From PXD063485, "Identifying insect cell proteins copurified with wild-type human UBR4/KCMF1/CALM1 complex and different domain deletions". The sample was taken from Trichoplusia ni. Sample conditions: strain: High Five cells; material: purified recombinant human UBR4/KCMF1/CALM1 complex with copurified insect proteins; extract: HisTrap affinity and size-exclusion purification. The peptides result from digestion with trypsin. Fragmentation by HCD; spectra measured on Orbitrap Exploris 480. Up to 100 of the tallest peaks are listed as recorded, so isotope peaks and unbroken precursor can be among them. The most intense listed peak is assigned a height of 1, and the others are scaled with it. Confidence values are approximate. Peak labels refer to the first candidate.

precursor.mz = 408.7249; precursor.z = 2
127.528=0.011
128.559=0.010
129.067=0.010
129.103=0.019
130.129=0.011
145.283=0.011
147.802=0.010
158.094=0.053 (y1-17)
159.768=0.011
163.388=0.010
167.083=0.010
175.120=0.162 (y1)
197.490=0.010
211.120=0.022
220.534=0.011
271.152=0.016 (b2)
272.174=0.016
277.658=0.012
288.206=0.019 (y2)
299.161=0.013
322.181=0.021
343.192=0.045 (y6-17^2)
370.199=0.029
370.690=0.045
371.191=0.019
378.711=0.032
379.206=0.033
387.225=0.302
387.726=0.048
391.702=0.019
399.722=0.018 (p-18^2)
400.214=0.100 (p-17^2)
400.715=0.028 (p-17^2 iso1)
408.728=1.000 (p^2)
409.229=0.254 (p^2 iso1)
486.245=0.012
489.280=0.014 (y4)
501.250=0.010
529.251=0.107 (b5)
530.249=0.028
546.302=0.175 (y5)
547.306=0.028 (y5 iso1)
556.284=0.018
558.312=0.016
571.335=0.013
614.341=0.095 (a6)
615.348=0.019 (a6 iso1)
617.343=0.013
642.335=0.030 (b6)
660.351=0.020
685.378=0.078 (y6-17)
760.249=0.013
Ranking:
#1 [Carbamyl]-ARGSNLR, 0.85
PTMs: carbamylation on the N-terminus; Share of listed intensity explained: 72%; Cleavages seen: 4 of 6; Protein: Large ribosomal subunit protein uL22 (LOC113503318, A0A7E5WJV7); Residues: 17-23; Species: Trichoplusia ni; Precursor neutral mass: 815.435 Da